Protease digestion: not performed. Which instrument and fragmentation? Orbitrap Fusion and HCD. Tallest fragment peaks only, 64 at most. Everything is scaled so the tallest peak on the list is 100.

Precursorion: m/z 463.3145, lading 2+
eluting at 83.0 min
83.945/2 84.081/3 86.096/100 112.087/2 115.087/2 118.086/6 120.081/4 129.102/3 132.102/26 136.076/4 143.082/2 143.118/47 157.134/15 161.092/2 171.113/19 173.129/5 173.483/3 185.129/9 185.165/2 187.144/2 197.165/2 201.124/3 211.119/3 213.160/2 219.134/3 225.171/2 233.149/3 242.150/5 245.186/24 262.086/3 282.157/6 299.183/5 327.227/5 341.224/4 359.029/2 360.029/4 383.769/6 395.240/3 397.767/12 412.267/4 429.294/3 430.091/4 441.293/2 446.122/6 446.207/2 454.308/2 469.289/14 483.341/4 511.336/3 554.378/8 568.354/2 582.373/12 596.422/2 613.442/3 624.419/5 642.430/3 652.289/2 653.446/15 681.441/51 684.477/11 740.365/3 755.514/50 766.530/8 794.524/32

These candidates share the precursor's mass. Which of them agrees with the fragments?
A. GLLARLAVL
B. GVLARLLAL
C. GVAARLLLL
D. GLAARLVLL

Best fit: D
Matched b and y fragment ions: 8 for A, 4 for B, 7 for C and 13 for D.

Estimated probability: 99%
Labelled peaks: 86.096 -> imm L/I; 112.087 -> imm R-NH3; 115.087 -> internal AA-CO; 132.102 -> y1; 143.082 -> internal AA; 143.118 -> a2; 157.134 -> internal LA-CO; 171.113 -> b2; 185.129 -> internal LA; 185.165 -> internal LV-CO; 213.160 -> internal LV; 242.150 -> b3; 245.186 -> y2; 299.183 -> internal AAR; 341.224 -> b7++; 397.767 -> b8++; 412.267 -> internal LAAR; 441.293 -> a5; 454.308 -> precursor-H2O++; 469.289 -> b5; 554.378 -> a6; 582.373 -> b6; 613.442 -> y5; 653.446 -> a7; 681.441 -> b7; 684.477 -> y6; 755.514 -> y7; 766.530 -> a8; 794.524 -> b8